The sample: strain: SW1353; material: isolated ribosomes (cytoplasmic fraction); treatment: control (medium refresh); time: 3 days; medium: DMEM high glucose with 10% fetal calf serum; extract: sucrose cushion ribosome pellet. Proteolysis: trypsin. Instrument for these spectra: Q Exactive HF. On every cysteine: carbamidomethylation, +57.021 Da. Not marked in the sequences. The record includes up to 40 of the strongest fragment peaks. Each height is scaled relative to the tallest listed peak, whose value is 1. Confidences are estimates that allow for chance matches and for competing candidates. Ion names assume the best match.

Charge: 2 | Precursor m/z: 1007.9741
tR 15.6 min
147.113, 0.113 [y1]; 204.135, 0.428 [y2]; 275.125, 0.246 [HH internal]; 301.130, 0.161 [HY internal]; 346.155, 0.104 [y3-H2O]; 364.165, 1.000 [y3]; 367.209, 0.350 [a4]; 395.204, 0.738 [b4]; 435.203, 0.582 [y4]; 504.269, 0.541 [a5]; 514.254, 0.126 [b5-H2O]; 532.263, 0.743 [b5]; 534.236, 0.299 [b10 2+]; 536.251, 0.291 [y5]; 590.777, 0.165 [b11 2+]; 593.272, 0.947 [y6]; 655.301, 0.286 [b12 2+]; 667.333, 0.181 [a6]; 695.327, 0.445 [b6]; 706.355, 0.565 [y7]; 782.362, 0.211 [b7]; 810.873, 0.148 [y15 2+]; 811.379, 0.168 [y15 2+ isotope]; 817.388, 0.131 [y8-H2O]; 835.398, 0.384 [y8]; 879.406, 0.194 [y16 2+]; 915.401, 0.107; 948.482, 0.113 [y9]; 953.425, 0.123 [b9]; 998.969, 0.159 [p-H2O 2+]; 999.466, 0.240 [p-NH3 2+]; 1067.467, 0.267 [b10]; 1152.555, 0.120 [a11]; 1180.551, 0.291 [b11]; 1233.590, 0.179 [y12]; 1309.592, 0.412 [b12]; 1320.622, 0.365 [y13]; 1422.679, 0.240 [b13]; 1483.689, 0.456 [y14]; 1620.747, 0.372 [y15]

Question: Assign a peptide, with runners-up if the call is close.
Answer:
  TGVHHYSGNNIELGTACGK [0.99]

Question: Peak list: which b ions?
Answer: b4, b5, b6, b7, b9, b10, b11, b12 and b13.

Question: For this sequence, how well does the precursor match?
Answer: +0.5 ppm, based on a calculated m/z of 1007.9736.

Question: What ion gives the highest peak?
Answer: Ion y3 is the peak at m/z 364.165: the last 3 residues (CGK), charge 1+.